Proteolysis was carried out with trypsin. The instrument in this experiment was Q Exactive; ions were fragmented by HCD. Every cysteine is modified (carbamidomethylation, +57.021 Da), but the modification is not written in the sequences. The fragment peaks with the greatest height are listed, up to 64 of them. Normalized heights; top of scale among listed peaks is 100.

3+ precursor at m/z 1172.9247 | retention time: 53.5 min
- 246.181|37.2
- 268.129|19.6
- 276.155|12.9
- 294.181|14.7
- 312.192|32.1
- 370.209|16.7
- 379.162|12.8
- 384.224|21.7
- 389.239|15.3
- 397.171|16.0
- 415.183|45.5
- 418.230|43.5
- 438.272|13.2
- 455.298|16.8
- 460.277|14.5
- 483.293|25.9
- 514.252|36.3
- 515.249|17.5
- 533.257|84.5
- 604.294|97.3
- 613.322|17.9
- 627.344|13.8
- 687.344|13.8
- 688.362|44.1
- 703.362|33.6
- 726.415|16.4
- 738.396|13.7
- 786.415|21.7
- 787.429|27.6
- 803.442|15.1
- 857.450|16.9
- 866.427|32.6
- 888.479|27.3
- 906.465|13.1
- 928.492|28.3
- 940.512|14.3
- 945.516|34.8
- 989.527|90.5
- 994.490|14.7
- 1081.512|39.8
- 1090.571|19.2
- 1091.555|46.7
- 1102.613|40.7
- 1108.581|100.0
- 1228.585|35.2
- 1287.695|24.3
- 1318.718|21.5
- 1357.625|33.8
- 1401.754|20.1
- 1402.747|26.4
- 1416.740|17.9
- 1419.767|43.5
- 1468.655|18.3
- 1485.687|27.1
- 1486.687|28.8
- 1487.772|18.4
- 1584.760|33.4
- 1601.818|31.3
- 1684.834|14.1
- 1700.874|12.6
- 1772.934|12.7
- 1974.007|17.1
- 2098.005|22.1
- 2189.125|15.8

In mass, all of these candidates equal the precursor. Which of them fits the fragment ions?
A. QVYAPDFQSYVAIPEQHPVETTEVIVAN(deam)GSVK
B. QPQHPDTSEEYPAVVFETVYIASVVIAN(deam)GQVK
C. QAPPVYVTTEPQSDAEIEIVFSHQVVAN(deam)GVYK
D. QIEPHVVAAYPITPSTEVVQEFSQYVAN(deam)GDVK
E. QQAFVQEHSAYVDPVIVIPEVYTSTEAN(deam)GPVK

The answer is D.

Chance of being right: 99%
Ions assigned: 246.181 y2 | 294.181 int. PIT-H2O | 312.192 int. PIT | 379.162 int. SQY | 415.183 int. PSTE | 418.230 y4 | 514.252 int. PSTEV | 515.249 y5-H2O | 533.257 y5 | 604.294 y6 | 613.322 int. PSTEVV | 687.344 b6-NH3 | 703.362 y7 | 786.415 b7-NH3 | 803.442 b7 | 857.450 b8-NH3 | 866.427 y8 | 928.492 b9-NH3 | 945.516 b9 | 994.490 y9 | 1081.512 y10 | 1090.571 b10-H2O | 1091.555 b10-NH3 | 1108.581 b10 | 1228.585 y11 | 1318.718 b12 | 1357.625 y12 | 1401.754 b13-H2O | 1402.747 b13-NH3 | 1419.767 b13 | 1468.655 y13-NH3 | 1485.687 y13 | 1486.687 y13 13C | 1584.760 y14 | 2098.005 y19